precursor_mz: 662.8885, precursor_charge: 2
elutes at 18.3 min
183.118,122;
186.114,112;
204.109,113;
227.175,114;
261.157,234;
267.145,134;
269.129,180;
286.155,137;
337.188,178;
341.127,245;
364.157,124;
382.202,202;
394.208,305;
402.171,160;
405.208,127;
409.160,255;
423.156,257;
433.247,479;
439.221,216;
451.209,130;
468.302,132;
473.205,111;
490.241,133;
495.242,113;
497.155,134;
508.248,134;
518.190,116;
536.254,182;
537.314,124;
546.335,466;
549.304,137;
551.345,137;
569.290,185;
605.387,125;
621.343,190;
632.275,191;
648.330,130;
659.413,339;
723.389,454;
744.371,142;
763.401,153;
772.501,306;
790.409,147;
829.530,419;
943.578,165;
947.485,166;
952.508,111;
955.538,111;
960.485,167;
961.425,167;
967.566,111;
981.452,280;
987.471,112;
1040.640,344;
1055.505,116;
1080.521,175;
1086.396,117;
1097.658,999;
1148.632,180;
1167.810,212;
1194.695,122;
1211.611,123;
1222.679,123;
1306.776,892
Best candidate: INGPNGIIIATGKG, very high
Chemical formula: C58H101N17O18
Calculated monoisotopic mass: 1323.7510 Da
Bond coverage: 9 of 13
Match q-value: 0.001
Protein match: Fatty acyl-CoA reductase 2 (FAR2, Q96K12)
Observed mass: 1323.762 Da
Order taken from the database: I1-N2, A10-T11, G12-G14
Fragment matches: y3 at 261.157, y5 at 433.247, y6 at 546.335, y7 at 659.413, y8 at 772.501, y9 at 829.530, y10 at 943.578, y11 at 1040.640, y12 at 1097.658, y12++ at 549.304, b4 at 382.202, y13-NH3 at 1194.695, b3-H2O at 267.145, b6-NH3 at 536.254, b7-H2O at 648.330, int NGP at 269.129

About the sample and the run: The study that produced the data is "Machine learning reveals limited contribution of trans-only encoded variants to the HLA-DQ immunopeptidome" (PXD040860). The sample comes from Homo sapiens. Sample details: run type: fraction series; strain: IHW09075; material: HLA-homozygous B lymphoblastoid cells; medium: RPMI with 15% fetal bovine serum and sodium pyruvate; extract: HLA-DQ-bound peptides (SPVL3 antibody affinity eluate); fraction: RP-HPLC fraction 19. No protease digestion was performed before the peptides were measured. Acquisition was done on TripleTOF 5600.